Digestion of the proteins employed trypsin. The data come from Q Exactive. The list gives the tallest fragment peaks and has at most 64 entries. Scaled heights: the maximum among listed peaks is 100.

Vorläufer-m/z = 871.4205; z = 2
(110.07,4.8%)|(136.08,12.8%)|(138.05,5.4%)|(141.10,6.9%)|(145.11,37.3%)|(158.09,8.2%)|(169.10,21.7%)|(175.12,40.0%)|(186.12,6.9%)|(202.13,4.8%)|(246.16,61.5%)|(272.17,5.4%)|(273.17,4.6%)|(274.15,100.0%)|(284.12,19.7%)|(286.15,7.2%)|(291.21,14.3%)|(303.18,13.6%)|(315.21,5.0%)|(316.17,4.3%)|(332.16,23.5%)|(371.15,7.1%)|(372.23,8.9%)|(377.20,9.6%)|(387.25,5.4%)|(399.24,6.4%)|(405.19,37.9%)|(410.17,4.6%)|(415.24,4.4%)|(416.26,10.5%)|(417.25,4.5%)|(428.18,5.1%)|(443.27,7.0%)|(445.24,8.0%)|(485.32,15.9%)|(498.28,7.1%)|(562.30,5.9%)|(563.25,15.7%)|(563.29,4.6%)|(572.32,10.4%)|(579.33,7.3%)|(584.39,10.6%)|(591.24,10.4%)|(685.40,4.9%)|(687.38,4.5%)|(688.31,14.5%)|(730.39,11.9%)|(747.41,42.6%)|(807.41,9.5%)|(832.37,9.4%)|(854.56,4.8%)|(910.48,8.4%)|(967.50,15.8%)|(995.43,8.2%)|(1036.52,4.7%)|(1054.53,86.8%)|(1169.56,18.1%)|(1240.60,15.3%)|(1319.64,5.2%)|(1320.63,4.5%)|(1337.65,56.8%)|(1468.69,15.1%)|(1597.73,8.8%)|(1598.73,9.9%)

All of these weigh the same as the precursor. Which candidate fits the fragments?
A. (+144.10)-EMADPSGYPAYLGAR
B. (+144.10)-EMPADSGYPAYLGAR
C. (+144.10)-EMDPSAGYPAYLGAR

It's B: (+144.10)-EMPADSGYPAYLGAR.

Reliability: very strong, 99%
Peak annotations:
y1	175.12
y2	246.16
y3	303.18
y4	416.26
y5	579.33
y7	747.41
y8	910.48
y9	967.50
y10	1054.53
y11	1169.56
y12	1240.60
y13	1337.65
y14	1468.69
b1	274.15
b2	405.19
b5	688.31
b7	832.37
b8	995.43
y1-NH3	158.09
y3-NH3	286.15
y4-NH3	399.24
y5-NH3	562.30
y7-NH3	730.39
y10-H2O	1036.52
y13-H2O	1319.64
y13-NH3	1320.63
a2	377.20
internal PA-CO	141.10
internal PA	169.10
internal PAD	284.12
internal YPA	332.16
internal PADS	371.15
internal PADSG	428.18
internal PAYL	445.24
internal PADSGY	591.24
immonium Y	136.08
whole tag	145.11